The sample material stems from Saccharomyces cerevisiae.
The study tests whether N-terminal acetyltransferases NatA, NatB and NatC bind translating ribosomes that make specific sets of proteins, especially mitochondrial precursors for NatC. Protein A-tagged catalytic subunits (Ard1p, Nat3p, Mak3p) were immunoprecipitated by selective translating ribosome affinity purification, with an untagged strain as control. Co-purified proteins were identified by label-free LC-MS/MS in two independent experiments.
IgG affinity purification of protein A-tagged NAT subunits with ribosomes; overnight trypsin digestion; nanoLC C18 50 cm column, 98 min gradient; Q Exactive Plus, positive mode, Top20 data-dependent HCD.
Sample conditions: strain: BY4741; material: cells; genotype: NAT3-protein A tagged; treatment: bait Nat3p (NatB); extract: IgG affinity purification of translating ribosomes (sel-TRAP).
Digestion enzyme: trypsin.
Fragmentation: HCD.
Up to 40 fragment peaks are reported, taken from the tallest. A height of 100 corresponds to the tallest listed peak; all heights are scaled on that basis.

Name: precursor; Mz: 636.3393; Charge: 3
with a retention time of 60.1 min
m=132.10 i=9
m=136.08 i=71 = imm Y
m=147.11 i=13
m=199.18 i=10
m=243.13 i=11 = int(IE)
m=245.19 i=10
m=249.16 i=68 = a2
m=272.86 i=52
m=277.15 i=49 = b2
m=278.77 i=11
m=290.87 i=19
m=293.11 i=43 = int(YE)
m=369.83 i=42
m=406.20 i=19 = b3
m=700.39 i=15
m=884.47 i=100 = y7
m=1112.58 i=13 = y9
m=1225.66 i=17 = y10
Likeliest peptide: IYEYIIEVPLHQYAR
Match confidence: 0.90
Modified residues: none | Molecular formula: C91H135N21O24 | Calculated monoisotopic mass: 1905.9989 Da | Share of listed intensity explained: 68% | Protein match: Pre-mRNA-processing factor 39 (PRP39, P39682) | Residues: 183-197 | Protein's organism: Saccharomyces cerevisiae | Stretches of unproven order: I1-Y2, Y4-I5, E7-V8, P9-R15